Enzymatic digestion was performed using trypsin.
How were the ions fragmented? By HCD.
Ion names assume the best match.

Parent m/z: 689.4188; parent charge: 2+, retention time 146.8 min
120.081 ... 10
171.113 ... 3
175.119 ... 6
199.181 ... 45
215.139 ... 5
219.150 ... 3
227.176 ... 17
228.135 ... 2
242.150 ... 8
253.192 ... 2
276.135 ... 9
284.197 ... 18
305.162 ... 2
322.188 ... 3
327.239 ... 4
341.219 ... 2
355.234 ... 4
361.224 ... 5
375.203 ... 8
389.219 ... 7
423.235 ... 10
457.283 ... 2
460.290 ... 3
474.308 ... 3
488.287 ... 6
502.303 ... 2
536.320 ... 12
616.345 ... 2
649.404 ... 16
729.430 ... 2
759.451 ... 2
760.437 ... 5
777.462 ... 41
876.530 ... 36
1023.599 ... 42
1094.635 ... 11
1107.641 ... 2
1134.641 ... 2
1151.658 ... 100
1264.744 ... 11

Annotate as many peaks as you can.
120.081	imm(F)
171.113	int(LG)
175.119	y1
199.181	a2
215.139	int(IT)
227.176	b2
228.135	int(VQ)
242.150	int(QI)
276.135	int(GAF)
284.197	b3
305.162	y2-17
322.188	y2
327.239	a4
341.219	int(VQI)
355.234	b4
375.203	int(FVQ)
389.219	int(LGAF)
423.235	y3
474.308	a5
488.287	int(FVQI)
502.303	b5
536.320	y4
649.404	y5
729.430	b7
759.451	y6-18
760.437	y6-17
777.462	y6
876.530	y7
1023.599	y8
1094.635	y9
1134.641	y10-17
1151.658	y10
1264.744	y11

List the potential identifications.
ILGAFVQIITFR (99%)